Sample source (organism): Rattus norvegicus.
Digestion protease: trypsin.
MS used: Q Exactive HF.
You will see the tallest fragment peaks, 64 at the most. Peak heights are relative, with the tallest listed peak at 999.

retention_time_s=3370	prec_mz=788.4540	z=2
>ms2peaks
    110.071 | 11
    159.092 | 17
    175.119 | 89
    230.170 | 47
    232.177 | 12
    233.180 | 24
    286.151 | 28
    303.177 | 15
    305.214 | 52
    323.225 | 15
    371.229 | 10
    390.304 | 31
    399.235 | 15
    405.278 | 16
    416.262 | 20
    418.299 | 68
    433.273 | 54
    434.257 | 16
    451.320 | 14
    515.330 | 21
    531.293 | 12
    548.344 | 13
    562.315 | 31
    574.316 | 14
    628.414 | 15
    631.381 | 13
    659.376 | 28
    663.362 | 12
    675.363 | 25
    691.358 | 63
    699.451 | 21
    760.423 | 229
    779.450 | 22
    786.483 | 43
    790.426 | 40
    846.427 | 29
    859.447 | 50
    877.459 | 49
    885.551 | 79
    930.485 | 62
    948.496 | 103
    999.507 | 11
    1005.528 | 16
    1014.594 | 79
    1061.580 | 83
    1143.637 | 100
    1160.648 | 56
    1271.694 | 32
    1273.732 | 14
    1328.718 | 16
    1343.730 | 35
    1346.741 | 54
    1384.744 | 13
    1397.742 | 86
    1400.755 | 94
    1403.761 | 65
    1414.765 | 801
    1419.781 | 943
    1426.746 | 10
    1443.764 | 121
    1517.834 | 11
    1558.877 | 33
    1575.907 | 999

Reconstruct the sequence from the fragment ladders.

For the precursor at m/z 788.4540 in charge state 2+, the neutral mass is 1574.893 Da.

y series, C-terminal end first, starting from the mass of water plus a proton (19.018):
y1 175.119: +156.101 = R
y2 303.177: +128.058 = Q
y3 416.262: +113.085 = L/I
y4 515.330: +99.068 = V
y5 628.414: +113.084 = L/I
y6 699.451: +71.037 = A
y7 786.483: +87.032 = S
y8 885.551: +99.068 = V
y9 1014.594: +129.043 = E
y10 1143.637: +129.043 = E
Difference between MH+ and the last y ion: 432.26 = Q with the terminal +304.21

Reading the b ions from the N-terminus, with a proton (1.007) as the start:
b1 433.273: +432.266 = Q with the terminal +304.21
b2 562.315: +129.042 = E
b3 691.358: +129.043 = E
b4 790.426: +99.068 = V
b5 877.459: +87.033 = S
b6 948.496: +71.037 = A
b7 1061.580: +113.084 = L/I
b8 1160.648: +99.068 = V
b9 1273.732: +113.084 = L/I
Final b -> MH+ less water: 284.16 = a gap that could be Q + R

matched_peptide = [TMTpro]-QEEVSAIVIQR; calculated_mass = 1574.895 Da. The mass differences alone cannot distinguish L from I.

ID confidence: confident, 99%
Ions assigned: 1575.91 = parent | 948.50 = b6 | 1143.64 = y10 | 175.12 = y1 | 1061.58 = b7 | 885.55 = y8 | 1014.59 = y9 | 691.36 = b3 | 930.49 = b6-H2O | 1160.65 = b8 | 433.27 = b1 | 305.21 = intact tag | 859.45 = b5-H2O | 877.46 = b5 | 786.48 = y7 | 790.43 = b4 | 562.32 = b2 | 286.15 = y2-NH3 | 779.45 = parent-H2O++ | 699.45 = y6 | 515.33 = y4 | 416.26 = y3 | 405.28 = a1 | 303.18 = y2 | 399.24 = y3-NH3 | 628.41 = y5 | 1273.73 = b9 | 663.36 = a3 | 371.23 = int. VSAI